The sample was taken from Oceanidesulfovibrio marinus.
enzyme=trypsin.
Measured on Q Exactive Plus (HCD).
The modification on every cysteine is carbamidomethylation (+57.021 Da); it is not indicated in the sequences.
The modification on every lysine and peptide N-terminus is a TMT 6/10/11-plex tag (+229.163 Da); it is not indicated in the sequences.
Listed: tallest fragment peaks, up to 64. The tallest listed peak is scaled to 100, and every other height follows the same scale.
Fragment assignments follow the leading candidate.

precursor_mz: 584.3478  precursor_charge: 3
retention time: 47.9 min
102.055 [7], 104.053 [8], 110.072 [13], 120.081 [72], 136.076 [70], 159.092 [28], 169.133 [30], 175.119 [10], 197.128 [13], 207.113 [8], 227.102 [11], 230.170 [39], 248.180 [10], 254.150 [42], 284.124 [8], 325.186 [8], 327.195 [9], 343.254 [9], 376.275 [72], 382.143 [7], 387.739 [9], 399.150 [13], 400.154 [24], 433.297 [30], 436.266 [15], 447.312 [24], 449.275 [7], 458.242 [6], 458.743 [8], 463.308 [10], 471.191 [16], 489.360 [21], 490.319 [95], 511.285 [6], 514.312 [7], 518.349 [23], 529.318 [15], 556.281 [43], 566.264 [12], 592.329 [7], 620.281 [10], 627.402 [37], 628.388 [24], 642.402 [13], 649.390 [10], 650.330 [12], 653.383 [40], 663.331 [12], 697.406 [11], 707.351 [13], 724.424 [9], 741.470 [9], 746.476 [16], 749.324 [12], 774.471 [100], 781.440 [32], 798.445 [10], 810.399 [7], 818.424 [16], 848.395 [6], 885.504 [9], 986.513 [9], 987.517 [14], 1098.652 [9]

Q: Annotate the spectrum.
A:
F immonium 120.081
Y immonium 136.076
int PV-CO 169.133
int PV 197.128
cleaved tag 230.170
int PVG 254.150
int PVGA 325.186
y4^2 327.195
b1 343.254
y1 376.275
y2 433.297
y3 490.319
b5 627.402
y4 653.383
y5 724.424
a6 746.476
b6 774.471
y6 781.440
b10 1098.652

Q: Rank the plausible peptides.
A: IIGGGFPVGAYGGK [secure, 99%]
Probably mixed in: WTSVDPALMAAK [z=3] - y2 447.312, y3 518.349, y4 649.390, b5 818.424, b7 986.513